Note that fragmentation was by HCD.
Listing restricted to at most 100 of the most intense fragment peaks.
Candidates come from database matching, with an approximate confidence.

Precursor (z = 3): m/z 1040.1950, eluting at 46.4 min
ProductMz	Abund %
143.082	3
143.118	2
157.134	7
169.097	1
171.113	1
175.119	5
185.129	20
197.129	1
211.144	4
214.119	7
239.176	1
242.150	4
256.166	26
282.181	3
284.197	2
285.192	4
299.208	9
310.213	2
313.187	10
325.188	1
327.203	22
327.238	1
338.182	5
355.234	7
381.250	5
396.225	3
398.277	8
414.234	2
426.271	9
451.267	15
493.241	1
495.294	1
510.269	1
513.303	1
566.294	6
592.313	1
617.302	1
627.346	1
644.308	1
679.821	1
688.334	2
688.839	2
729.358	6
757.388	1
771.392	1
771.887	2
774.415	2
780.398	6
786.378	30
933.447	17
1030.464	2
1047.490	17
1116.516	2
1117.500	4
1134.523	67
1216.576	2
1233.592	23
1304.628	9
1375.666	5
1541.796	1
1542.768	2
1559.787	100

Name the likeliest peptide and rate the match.
EEEDPFFKVPVNKLAAAVSNFGYDLYR (almost certain, 99%)

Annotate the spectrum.
b13 1559.787, y9 1134.523, y6 786.378, LAA internal 256.166, y10 1233.592, LAAA internal 327.203, LA internal 185.129, y7 933.447, y8 1047.490, y3 451.267, AAAV internal 313.187, y11 1304.628, LA-CO internal 157.134, VN internal 214.119, y4 566.294, b13(2+) 780.398, y5 729.358, y12 1375.666, y1 175.119, y2 338.182, AAV internal 242.150, y9-NH3 1117.500, AA internal 143.082, y12(2+) M+1 688.839, y12(2+) 688.334, AV-CO internal 143.118, y9-H2O 1116.516, y8-NH3 1030.464, y11-NH3(2+) 644.308, y10(2+) 617.302, VP internal 197.129, y12-NH3(2+) 679.821, b13-H2O(2+) 771.392, AV internal 171.113

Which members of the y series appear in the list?
y1, y2, y3, y4, y5, y6, y7, y8, y9, y10, y11 and y12.

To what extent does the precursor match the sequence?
+5.9 ppm, based on a calculated m/z of 1040.1889.

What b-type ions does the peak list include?
b13.